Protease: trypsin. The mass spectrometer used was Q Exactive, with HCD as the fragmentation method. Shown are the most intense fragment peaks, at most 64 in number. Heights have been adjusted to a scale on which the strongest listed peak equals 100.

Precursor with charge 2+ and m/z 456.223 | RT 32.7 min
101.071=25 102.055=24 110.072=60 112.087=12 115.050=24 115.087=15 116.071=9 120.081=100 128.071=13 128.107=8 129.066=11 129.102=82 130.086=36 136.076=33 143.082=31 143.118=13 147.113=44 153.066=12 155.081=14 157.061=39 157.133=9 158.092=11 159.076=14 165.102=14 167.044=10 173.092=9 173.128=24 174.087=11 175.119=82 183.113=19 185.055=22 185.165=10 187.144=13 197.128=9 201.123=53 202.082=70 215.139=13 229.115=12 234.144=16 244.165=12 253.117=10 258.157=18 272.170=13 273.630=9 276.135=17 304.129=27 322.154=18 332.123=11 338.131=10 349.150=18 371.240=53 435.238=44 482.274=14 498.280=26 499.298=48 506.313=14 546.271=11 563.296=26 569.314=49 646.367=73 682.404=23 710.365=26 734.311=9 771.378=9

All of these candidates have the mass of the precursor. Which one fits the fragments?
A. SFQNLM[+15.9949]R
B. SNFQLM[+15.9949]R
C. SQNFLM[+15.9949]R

B, which is SNFQLM[+15.9949]R. Compare the matched b and y ions: 3 for A, 7 for B and 3 for C.

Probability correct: 99%
Annotated peaks: 101.071: immonium Q; 112.087: immonium R-NH3; 120.081: immonium F; 158.092: y1-NH3; 174.087: a2; 175.119: y1; 185.055: b2-NH3; 202.082: b2; 258.157: y2-CH4SO; 322.154: y2; 332.123: b3-NH3; 349.150: b3; 371.240: y3-CH4SO; 435.238: y3; 499.298: y4-CH4SO; 546.271: y4-NH3; 563.296: y4; 646.367: y5-CH4SO; 710.365: y5